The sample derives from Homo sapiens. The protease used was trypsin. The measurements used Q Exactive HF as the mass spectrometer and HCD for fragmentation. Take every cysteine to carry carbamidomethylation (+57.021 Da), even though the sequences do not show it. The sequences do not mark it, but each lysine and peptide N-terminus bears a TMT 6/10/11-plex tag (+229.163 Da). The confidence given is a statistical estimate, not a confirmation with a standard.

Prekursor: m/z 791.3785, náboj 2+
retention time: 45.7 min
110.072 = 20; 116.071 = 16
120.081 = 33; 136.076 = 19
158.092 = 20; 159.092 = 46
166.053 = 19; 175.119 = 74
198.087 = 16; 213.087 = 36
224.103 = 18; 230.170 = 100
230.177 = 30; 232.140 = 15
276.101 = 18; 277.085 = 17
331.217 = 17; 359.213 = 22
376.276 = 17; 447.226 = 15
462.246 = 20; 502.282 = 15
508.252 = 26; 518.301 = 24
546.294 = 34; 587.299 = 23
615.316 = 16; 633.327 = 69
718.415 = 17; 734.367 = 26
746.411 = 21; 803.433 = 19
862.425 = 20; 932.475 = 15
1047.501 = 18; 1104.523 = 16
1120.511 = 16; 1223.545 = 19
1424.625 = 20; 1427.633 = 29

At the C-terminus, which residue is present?
R, that is, arginine.

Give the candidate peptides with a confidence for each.
#1 EGNGFQEETWR 0.99

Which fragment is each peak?
230.170 is cleaved tag, 175.119 is y1+, 159.092 is imm. W, 120.081 is imm. F, 734.367 is b5+, 587.299 is b4+, 359.213 is b1+, 462.246 is y3+, 862.425 is b6+, 158.092 is y1-NH3+, 1223.545 is y10+, 331.217 is a1+, 1120.511 is b8+, 502.282 is a3+